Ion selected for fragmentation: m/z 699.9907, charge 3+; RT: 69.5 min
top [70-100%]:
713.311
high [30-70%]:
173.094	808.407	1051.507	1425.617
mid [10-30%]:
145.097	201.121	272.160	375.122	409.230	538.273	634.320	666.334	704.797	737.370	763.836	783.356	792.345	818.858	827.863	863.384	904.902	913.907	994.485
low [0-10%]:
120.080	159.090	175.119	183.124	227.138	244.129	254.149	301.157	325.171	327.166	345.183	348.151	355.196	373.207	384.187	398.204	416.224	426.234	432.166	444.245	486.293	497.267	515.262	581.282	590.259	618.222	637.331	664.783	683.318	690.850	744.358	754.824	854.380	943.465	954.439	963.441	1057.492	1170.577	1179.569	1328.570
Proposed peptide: TAVTAAGTPC[Methylthio]QGWAAQEPHR (99%)
Chemical formula: C88H136N28O28S2
Intensity explained: 80%
Bonds covered: 17 of 19
Assignments:
- 145.10: a2
- 159.09: imm(W)
- 173.09: b2
- 175.12: y1
- 244.13: int(TAA)
- 254.15: b3-H2O
- 272.16: b3
- 327.17: int(AGTP)
- 355.20: b4-H2O
- 373.21: b4
- 409.23: y3
- 426.23: b5-H2O
- 444.25: b5
- 497.27: b6-H2O
- 538.27: y4
- 581.28: y10-H2O++
- 664.78: y11++
- 666.33: y5
- 704.80: y12-NH3++
- 713.31: y12++
- 737.37: y6
- 754.82: y13-H2O++
- 763.84: y13++
- 792.35: y14++
- 808.41: y7
- 818.86: y15-H2O++
- 827.86: y15++
- 854.38: y16-H2O++
- 863.38: y16++
- 904.90: y17-H2O++
- 913.91: y17++
- 954.44: y18-H2O++
- 963.44: y18++
- 994.49: y8
- 1051.51: y9
- 1179.57: y10
- 1328.57: y11
- 1425.62: y12

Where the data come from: Cleaved with trypsin. Acquisition was done on LTQ Orbitrap Elite.